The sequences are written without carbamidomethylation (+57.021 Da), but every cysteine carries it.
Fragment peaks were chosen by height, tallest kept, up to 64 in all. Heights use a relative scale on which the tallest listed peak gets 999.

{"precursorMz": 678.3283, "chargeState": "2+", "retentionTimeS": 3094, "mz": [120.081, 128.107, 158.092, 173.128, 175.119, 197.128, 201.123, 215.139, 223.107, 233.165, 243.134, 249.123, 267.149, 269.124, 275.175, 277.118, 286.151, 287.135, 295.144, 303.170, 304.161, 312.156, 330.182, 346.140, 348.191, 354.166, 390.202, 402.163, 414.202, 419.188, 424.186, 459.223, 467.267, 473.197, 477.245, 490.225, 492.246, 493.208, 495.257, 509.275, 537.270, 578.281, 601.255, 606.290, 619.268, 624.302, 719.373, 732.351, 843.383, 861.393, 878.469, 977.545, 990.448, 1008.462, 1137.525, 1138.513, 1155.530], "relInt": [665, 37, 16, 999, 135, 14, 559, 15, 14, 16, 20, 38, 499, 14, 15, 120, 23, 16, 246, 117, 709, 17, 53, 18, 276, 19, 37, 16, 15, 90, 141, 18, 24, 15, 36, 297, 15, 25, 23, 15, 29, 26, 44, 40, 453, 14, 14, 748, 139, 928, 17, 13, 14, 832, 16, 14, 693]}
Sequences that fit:
- SIFFELEADER 0.99
Intensity explained: 96%; Bonds covered: 9 of 10; Protein: Angiotensinogen (AGT, P01019); Location: 418-428; Taxon: Homo sapiens; Precursor neutral mass: 1354.642 Da; Stretches of unproven order: S1-I2
Fragment assignments: 175.119 y1, 304.161 y2, 419.188 y3, 490.225 y4, 619.268 y5, 732.351 y6, 861.393 y7, 1008.462 y8, 1155.530 y9, 201.123 b2, 348.191 b3, 495.257 b4, 624.302 b5, 158.092 y1-NH3, 286.151 y2-H2O, 287.135 y2-NH3, 402.163 y3-NH3, 473.197 y4-NH3, 601.255 y5-H2O, 843.383 y7-H2O, 990.448 y8-H2O, 1137.525 y9-H2O, 1138.513 y9-NH3, 330.182 b3-H2O, 477.245 b4-H2O, 606.290 b5-H2O, 719.373 b6-H2O, 173.128 a2, 467.267 a4, 215.139 internal EL-CO, 243.134 internal EL, 249.123 internal FE-CO, 267.149 internal FF-CO, 277.118 internal FE, 295.144 internal FF, 390.202 internal FEL, 424.186 internal FFE, 537.270 internal IFFE, 120.081 F immonium

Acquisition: The sample is from Homo sapiens. The fragmentation method was HCD.